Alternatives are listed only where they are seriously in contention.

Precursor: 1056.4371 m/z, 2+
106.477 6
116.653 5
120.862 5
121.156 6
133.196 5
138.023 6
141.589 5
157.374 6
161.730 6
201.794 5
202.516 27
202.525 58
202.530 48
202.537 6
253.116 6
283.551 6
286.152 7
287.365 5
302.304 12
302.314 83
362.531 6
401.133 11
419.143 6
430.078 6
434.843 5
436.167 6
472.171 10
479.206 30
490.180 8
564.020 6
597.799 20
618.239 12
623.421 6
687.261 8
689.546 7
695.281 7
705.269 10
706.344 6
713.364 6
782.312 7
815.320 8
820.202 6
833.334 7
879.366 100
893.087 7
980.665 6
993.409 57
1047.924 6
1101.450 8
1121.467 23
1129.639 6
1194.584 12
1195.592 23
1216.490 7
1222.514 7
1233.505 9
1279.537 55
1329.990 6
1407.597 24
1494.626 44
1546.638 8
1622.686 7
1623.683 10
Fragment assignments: y_4 479.21, y_6 695.28, y_7 782.31, y_8 879.37, y_9 993.41, y_10 1121.47, y_11 1222.51, y_12 1279.54, y_13 1407.60, y_14 1494.63, y_15 1622.69, b_4 419.14, b_5 490.18, b_6 618.24, b_7 705.27, b_8 833.33, b_12 1233.51, b_4-H2O 401.13, b_5-H2O 472.17, b_7-H2O 687.26, b_8-H2O 815.32, b_11-H2O 1101.45, parent-NH3^2+ 1047.92, y_15 M+1 1623.68
Rank 1: SN[Deamidated]SEAQSQGTQNPSSEGSC[Carbamidomethyl]R
Probability: 0.95
Mods: deamidation on N2 and carbamidomethylation on C19; Elemental formula: C78H126N28O39S; Theoretical neutral mass: 2110.8458 Da; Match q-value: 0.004; Protein: Inositol polyphosphate 1-phosphatase (INPP1, P21327); Location: 241-260; Organism: Bos taurus; Order not fixed by the main ion series: S1-E4, S15-E16, G17-R20

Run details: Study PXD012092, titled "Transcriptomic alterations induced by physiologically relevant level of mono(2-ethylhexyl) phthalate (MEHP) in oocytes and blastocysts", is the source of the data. Organism of origin: Bos taurus. Recorded for this sample: material: in vitro matured oocytes (pool of 200). Cleavage enzyme: trypsin. Acquisition instrument: Q Exactive.